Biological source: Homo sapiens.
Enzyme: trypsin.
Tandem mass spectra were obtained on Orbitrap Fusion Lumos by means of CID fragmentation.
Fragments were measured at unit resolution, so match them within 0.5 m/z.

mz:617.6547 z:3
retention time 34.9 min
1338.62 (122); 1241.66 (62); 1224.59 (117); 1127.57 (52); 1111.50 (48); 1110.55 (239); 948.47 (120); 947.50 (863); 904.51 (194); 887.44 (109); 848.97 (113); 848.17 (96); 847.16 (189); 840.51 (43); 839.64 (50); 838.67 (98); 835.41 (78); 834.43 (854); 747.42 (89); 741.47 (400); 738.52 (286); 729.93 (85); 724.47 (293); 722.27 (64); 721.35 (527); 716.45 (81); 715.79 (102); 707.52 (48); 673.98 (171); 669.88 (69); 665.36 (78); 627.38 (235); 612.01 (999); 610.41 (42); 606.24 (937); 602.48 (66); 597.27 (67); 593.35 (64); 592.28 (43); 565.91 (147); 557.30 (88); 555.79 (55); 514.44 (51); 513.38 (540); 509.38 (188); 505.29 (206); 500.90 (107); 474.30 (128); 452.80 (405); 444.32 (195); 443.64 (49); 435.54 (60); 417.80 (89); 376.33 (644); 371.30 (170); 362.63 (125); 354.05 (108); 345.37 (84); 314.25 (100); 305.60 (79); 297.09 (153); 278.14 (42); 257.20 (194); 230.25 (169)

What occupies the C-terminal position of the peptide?
That is lysine (K).

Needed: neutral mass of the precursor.
The value is 1849.942 Da, the product of (m/z − 1.00728) and 3.

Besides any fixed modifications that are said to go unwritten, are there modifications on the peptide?
Yes, list a TMT 6/10/11-plex tag on the N-terminus, carbamidomethylation on C1 and a TMT 6/10/11-plex tag on K11.

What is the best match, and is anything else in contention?
(+229.16)-C(+57.02)DSEILYNNHK(+229.16)
Match confidence: 99%
Alternative assignments: -

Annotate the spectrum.
y2^2+ (257.20); y3^2+ (314.25); y4^2+ (371.30); y1 (376.33); b5^2+ (417.80); y5^2+ (452.80); b6^2+ (474.30); b2 (505.29); y6^2+ (509.38); y2 (513.38); y2 M+1 (514.44); b7^2+ (555.79); y7^2+ (565.91); b3 (592.28); y3-17 (610.41); precursor-18^3+ (612.01); y3 (627.38); b9^2+ (669.88); y9^2+ (673.98); b4 (721.35); b4 M+1 (722.27); y4-17 (724.47); b10^2+ (738.52); y4 (741.47); b5 (834.43); b5 M+1 (835.41); y5 (904.51); b6 (947.50); b6 M+1 (948.47); b7 (1110.55); b7 M+1 (1111.50); b8 (1224.59); y8-18 (1241.66); b9 (1338.62)

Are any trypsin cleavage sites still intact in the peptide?
No site was missed.

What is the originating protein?
Receptor-type tyrosine-protein phosphatase C (PTPRC, P08575), residues 367 to 377.

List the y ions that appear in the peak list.
y1, y2, y3, y4, y5, y6, y7 and y9.

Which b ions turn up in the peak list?
b2, b3, b4, b5, b6, b7, b8, b9 and b10.